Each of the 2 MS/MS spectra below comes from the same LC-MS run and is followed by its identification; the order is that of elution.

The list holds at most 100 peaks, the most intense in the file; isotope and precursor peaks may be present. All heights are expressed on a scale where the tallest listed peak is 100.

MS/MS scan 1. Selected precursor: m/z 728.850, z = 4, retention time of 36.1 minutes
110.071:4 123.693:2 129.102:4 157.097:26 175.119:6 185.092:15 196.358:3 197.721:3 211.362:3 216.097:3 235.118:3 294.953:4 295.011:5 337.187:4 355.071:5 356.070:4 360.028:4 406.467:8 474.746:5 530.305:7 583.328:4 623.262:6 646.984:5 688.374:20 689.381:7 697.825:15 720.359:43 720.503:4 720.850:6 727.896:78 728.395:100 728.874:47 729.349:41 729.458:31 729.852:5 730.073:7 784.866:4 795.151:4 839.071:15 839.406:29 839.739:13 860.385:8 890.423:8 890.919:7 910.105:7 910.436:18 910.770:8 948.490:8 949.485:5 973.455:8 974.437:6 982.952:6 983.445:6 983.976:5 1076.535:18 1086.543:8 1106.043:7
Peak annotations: 175.119 -> y1 +R | 530.305 -> y5 | 688.374 -> y7 +GT | 948.490 -> y9 +PY | 474.746 -> y9^2+ | 1076.535 -> y10 +Q | 839.071 -> y25^3+ | 185.092 -> b2 +SP | 974.437 -> b10 | 784.866 -> y15-17^2+ | 973.455 -> b20-18^2+ | 157.097 -> a2 | 216.097 -> int. GTG | 110.071 -> immonium H | 689.381 -> y7 isotope | 839.406 -> y25^3+ isotope | 839.739 -> y25^3+ 2nd isotope
First choice: SPPDPHASQGPPASVHASDQPYGTGLGQR picked at isotope +1
Estimated confidence: highly likely, 90%
Formula: C124H187N39O43 | Matched intensity: 26% | Precursor neutral mass: 2911.371 Da (M+1 peak)

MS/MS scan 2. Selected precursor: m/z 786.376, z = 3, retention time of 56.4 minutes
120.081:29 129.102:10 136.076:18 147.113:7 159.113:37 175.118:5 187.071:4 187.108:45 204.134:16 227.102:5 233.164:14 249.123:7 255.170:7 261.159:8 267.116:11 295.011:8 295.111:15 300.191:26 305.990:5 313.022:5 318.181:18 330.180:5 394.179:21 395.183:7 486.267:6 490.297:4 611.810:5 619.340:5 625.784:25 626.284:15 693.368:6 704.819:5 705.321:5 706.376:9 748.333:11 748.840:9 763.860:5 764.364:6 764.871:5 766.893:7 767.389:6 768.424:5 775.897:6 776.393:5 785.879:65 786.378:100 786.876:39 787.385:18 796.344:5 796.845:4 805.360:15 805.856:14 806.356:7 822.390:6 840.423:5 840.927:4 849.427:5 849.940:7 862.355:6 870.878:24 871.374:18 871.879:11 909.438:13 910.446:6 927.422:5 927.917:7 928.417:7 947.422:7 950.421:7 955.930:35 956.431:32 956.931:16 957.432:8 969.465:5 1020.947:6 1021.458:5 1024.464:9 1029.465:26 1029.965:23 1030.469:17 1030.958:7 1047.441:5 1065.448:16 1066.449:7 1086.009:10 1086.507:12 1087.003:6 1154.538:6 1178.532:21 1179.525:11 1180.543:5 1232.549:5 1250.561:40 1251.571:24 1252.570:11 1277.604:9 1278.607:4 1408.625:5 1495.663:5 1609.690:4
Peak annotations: 147.113 -> y1 +K | 204.134 -> y2 +G | 693.368 -> y6 | 909.438 -> y8 +SE | 1024.464 -> y9 +D | 1250.561 -> y11 +PE | 625.784 -> y11^2+ | 1408.625 -> y13 +GT | 704.819 -> y13^2+ | 1495.663 -> y14 +S | 748.333 -> y14^2+ | 1609.690 -> y15 +N | 805.360 -> y15^2+ | 870.878 -> y16^2+ +M | 927.422 -> y17^2+ +L | 955.930 -> y18^2+ +G | 1029.465 -> y19^2+ +F | 1086.009 -> y20^2+ +L | 187.108 -> b2 +SV | 300.191 -> b3 +L | 129.102 -> y1-18 | 1232.549 -> y11-18 | 796.344 -> y15-18^2+ | 862.355 -> y16-17^2+ | 947.422 -> y18-17^2+ | 1020.947 -> y19-17^2+ | 486.267 -> b5-18 | 159.113 -> a2 | 786.378 -> precursor^3+ | 187.071 -> int. AD | 227.102 -> int. PE | 233.164 -> int. LF-28 | 261.159 -> int. LF | 318.181 -> int. LFG | 120.081 -> immonium F | 626.284 -> y11^2+ isotope | 705.321 -> y13^2+ isotope | 748.840 -> y14^2+ isotope | 796.845 -> y15-18^2+ isotope | 805.856 -> y15^2+ isotope | 806.356 -> y15^2+ 2nd isotope | 871.374 -> y16^2+ isotope | 871.879 -> y16^2+ 2nd isotope | 910.446 -> y8 isotope | 927.917 -> y17^2+ isotope | 928.417 -> y17^2+ 2nd isotope | 956.431 -> y18^2+ isotope | 956.931 -> y18^2+ 2nd isotope | 957.432 -> y18^2+ 3rd isotope | 1029.965 -> y19^2+ isotope | 1030.469 -> y19^2+ 2nd isotope | 1086.507 -> y20^2+ isotope | 1087.003 -> y20^2+ 2nd isotope | 1251.571 -> y11 isotope | 1252.570 -> y11 2nd isotope
First choice: SVLFGLMNSGTPEDSEFRADGK
Estimated confidence: almost certain, 99%
Formula: C101H157N27O36S | Matched intensity: 66% | Precursor neutral mass: 2356.106 Da

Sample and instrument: The sample analysed here came from Homo sapiens. Cleaved with trypsin. The data were collected using HCD fragmentation.